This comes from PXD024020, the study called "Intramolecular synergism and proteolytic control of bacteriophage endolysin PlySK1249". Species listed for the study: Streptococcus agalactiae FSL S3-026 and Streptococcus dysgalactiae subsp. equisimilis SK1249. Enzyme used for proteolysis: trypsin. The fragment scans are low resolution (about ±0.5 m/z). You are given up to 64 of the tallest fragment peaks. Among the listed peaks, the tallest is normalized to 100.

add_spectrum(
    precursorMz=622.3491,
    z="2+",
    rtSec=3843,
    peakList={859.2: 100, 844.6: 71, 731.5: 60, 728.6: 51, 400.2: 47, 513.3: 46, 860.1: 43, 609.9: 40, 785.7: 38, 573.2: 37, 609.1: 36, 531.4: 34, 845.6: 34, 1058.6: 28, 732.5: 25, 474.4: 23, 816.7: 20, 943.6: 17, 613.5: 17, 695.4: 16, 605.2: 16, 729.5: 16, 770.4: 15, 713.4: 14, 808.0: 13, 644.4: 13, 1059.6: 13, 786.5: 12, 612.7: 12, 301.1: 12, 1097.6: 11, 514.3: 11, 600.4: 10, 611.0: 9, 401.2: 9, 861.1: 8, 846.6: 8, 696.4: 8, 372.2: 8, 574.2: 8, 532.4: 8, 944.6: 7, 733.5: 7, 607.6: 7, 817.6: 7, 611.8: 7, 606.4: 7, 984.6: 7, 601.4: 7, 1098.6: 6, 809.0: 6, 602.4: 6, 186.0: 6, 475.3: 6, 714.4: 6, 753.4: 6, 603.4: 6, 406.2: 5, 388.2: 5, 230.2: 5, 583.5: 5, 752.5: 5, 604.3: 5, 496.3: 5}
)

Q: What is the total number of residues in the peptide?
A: Peptide length = 12 residues.

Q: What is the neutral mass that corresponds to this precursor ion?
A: Using (m/z − 1.00728) × 2, the mass is 1242.684 Da.

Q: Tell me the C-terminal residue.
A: Lysine, written K.

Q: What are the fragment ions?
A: 186.0: b2+, 301.1: b3+, 372.2: a4+, 400.2: b4+, 401.2: b4+ M+1, 474.4: y4+, 475.3: y4+ M+1, 496.3: b5-NH3+, 513.3: b5+, 531.4: y5+, 532.4: y5+ M+1, 583.5: b6-NH3+, 600.4: b6+, 613.5: parent-H2O++, 644.4: y6+, 695.4: b7-H2O+, 713.4: b7+, 731.5: y7+, 732.5: y7+ M+1, 752.5: b8-H2O+, 753.4: b8-NH3+, 770.4: b8+, 844.6: y8+, 845.6: y8+ M+1, 943.6: y9+, 944.6: y9+ M+1, 984.6: b10+, 1058.6: y10+, 1059.6: y10+ M+1, 1097.6: b11+, 1098.6: b11+ M+1

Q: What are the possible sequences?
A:
  NADVISIGDVLK (99%)